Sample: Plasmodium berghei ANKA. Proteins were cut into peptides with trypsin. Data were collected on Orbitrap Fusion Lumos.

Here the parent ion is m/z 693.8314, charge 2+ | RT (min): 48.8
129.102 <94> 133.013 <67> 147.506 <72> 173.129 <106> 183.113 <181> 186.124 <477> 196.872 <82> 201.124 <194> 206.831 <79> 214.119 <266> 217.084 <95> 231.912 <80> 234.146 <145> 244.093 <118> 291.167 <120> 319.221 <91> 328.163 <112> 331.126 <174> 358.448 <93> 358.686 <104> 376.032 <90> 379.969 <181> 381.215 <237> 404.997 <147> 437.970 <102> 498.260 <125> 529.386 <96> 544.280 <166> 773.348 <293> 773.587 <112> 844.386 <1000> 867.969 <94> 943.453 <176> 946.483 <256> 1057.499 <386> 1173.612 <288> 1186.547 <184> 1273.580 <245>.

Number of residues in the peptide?
Peptide length = 12 residues.

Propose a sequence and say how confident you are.
LSENVANDYFSK, 0.99

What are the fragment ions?
- y7+, 844.386
- int NV-CO, 186.124
- y9+, 1057.499
- y6+, 773.348
- int NV, 214.119
- y11+, 1273.580
- y3+, 381.215
- b2+, 201.124
- y10+, 1186.547
- b2-H2O+, 183.113
- y8+, 943.453
- int SEN, 331.126
- y4+, 544.280
- y2+, 234.146
- int EN, 244.093
- a2+, 173.129
- int SE, 217.084
- y1-H2O+, 129.102

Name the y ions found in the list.
y2, y3, y4, y6, y7, y8, y9, y10 and y11.